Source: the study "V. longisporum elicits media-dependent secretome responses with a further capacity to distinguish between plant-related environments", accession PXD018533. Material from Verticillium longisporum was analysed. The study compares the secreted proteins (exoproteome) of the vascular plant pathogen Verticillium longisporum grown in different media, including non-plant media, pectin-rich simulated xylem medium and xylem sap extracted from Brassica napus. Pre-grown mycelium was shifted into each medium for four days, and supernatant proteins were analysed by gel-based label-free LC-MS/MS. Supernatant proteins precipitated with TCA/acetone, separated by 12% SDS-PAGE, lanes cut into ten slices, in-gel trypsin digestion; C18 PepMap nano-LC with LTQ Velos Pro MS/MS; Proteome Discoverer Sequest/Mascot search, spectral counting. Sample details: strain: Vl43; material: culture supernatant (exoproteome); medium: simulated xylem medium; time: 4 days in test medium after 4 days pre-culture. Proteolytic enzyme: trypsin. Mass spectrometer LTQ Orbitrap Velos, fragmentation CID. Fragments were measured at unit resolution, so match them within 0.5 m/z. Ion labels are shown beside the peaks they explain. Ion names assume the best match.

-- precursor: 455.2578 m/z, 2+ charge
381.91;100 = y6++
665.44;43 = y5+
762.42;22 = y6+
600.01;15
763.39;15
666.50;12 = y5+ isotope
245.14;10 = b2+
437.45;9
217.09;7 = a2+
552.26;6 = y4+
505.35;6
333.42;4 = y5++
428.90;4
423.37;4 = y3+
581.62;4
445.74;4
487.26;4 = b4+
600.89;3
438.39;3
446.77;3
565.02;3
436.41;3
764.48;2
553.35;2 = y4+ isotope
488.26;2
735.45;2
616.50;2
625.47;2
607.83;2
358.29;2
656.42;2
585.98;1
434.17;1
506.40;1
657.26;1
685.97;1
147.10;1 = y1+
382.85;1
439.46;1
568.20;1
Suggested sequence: FPLEYLK
How sure: almost certain
Mods: none; Molecular formula: C46H68N8O11; Calculated mass: 908.5008 Da; Explained intensity: 69%; Backbone bonds with an ion: 5 of 6; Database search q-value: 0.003; Precursor neutral mass: 908.501 Da; Termini: one end was not made by the enzyme